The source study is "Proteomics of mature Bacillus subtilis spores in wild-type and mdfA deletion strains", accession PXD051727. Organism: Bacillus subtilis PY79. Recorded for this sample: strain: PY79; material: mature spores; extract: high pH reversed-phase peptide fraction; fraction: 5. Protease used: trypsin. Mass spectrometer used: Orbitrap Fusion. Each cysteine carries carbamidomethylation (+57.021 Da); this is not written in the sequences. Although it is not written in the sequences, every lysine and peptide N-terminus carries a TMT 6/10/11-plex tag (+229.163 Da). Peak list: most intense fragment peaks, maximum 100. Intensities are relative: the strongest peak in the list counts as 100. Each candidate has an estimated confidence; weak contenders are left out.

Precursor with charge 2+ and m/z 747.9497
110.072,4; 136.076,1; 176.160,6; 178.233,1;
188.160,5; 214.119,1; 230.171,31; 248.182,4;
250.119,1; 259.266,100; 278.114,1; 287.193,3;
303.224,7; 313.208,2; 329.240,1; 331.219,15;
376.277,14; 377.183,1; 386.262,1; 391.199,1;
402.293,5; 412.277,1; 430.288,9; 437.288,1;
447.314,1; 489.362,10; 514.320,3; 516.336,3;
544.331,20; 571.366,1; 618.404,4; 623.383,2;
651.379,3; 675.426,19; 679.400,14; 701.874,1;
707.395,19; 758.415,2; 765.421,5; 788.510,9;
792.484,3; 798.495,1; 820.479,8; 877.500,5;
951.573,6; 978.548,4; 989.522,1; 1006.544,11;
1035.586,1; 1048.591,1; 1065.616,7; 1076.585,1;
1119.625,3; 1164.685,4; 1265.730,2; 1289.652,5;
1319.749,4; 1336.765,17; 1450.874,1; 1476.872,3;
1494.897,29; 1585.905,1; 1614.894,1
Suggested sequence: TVNYIGELK
Match confidence: firm, 99%
Other possibilities: n/a
Molecular formula: C63[13C]8H117N13[15N]2O19 | Calculated mass: 1493.8859 Da | Precursor error: -0.7 ppm | Matched intensity: 58% | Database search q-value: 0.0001 | Source protein: Signal peptidase I T (sipT, P71013) | Stretches of unproven order: none
Annotation:
whole tag: 230.171
precursor: 1494.897
b3: 544.331
y4: 675.426
b4: 707.395
b1: 331.219
a4: 679.400
y1: 376.277
b7: 1006.544
y2: 489.362
y5: 788.510
b2: 430.288
b5: 820.479
a1: 303.224
y7: 1065.616
y6: 951.573
b6: 877.500
a2: 402.293
a7: 978.548
y3: 618.404
y8: 1164.685
b8: 1119.625
a5: 792.484
a3: 516.336
b2-H2O: 412.277
internal VNY: 377.183
Y immonium: 136.076
internal NYI: 391.199
y7-NH3: 1048.591
b7-NH3: 989.522